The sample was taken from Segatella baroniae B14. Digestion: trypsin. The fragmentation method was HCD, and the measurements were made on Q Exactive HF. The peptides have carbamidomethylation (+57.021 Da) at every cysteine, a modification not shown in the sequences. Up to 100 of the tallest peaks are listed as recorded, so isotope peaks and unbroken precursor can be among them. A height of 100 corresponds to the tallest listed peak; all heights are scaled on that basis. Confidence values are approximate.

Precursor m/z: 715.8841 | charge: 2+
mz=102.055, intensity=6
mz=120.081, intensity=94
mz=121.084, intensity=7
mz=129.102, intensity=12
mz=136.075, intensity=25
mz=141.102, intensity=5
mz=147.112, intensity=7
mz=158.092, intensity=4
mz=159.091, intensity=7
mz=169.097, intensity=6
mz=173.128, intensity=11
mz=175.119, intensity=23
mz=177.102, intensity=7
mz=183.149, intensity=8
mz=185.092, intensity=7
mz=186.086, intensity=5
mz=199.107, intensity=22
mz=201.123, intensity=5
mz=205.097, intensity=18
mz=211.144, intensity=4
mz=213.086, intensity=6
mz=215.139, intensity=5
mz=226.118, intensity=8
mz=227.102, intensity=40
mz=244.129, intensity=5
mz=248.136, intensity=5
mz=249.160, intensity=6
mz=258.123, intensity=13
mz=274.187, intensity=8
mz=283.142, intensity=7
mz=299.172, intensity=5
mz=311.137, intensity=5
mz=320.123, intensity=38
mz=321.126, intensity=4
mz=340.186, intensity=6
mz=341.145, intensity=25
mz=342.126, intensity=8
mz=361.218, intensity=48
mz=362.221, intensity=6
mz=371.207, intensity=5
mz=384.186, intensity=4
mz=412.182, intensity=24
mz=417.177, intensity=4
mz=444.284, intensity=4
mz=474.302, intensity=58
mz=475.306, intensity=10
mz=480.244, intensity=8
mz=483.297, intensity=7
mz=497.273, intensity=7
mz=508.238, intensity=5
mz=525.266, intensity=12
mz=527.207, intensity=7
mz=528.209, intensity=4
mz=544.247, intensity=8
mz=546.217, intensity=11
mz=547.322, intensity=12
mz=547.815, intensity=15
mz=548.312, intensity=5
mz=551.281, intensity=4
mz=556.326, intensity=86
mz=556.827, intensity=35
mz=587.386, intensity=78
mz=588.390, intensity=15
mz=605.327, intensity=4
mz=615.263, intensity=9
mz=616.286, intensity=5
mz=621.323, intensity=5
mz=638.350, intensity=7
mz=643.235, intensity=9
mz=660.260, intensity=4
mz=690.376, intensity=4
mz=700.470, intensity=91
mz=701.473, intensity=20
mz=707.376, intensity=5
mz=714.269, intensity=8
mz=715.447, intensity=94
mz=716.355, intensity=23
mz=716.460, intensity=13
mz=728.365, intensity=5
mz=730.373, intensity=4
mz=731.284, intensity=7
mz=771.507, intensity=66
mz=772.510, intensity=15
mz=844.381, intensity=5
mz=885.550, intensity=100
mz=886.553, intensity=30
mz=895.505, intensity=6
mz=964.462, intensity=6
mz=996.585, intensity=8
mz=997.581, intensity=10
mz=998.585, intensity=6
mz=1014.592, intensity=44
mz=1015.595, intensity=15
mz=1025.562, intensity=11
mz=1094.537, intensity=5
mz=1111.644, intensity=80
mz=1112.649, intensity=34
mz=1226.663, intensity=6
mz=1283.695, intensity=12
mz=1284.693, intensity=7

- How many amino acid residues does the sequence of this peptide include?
  Peptide length = 13 residues.

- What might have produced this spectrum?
  #1 FGDPENALLLSVR	0.99

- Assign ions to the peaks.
  175.119 → y1
274.187 → y2
361.218 → y3
474.302 → y4
587.386 → y5
700.470 → y6
771.507 → y7
885.550 → y8
1014.592 → y9
1111.644 → y10
556.326 → y10++
1226.663 → y11
1283.695 → y12
205.097 → b2
320.123 → b3
417.177 → b4
546.217 → b5
660.260 → b6
844.381 → b8
158.092 → y1-NH3
996.585 → y9-H2O
547.322 → y10-H2O++
547.815 → y10-NH3++
605.327 → y11-NH3++
643.235 → b6-NH3
714.269 → b7-NH3
177.102 → a2
707.376 → parent-NH3++
173.128 → internal LS-CO
185.092 → internal DP-CO
186.086 → internal NA
199.107 → internal PE-CO
201.123 → internal LS
213.086 → internal DP
227.102 → internal PE
299.172 → internal NAL
341.145 → internal PEN
342.126 → internal DPE
412.182 → internal PENA
525.266 → internal PENAL
638.350 → internal PENALL
102.055 → imm(E)
120.081 → imm(F)
121.084 → imm(F) 13C
321.126 → b3 13C
362.221 → y3 13C
475.306 → y4 13C
548.312 → y10-NH3++ 13C
556.827 → y10++ 13C
588.390 → y5 13C
701.473 → y6 13C
772.510 → y7 13C
886.553 → y8 13C
1015.595 → y9 13C
1112.649 → y10 13C
1284.693 → y12 13C

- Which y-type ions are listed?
  y1, y2, y3, y4, y5, y6, y7, y8, y9, y10, y11 and y12.

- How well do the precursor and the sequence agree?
  By calculation the m/z is 715.8855, which means an error of -2.0 ppm.

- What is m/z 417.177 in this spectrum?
  The signal at m/z 417.177 is annotated b4: the first 4 residues (FGDP), charge 1+.